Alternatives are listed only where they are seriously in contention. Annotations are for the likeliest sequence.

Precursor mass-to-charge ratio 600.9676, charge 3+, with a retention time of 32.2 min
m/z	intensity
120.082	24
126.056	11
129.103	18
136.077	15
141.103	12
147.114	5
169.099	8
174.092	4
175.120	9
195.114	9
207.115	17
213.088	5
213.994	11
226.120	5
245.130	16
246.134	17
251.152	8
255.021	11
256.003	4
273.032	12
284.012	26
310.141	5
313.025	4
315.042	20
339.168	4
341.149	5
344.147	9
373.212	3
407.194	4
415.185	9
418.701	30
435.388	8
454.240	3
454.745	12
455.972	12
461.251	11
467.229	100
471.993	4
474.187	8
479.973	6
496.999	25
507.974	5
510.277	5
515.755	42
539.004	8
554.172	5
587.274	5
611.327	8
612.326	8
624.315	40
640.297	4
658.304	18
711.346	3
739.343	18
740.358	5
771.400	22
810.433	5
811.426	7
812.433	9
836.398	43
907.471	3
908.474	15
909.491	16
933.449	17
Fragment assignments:
y1 +R 175.120
y5 461.251
y6 +Y 624.315
y7 +D 739.343
y8 +P 836.398
y8²⁺ 418.701
y9 +P 933.449
y9²⁺ 467.229
y10²⁺ +P 515.755
b4 474.187
b5 +L 587.274
b6 +A 658.304
b7 +I 771.400
b2-H2O 226.120
b3-H2O 341.149
b6-H2O 640.297
internal PP 195.114
internal PD 213.088
internal PPD 310.141
internal DDL 344.147
internal PPPD 407.194
internal DDLA 415.185
Y immonium 136.077
Proposed peptide: DKDDLAIPPPDYGAASR
Reliability: very strong, 99%
Mass error: +6.6 ppm
Cleavages seen: 10 of 16
Protein: BAR/IMD domain-containing adapter protein 2 (BAIAP2, Q9UQB8)
Location: 460-476
Taxon: Homo sapiens
Order taken from the database: D1-D4, G13-S16

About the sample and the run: The sample material stems from Homo sapiens. Ion dissociation was performed by HCD.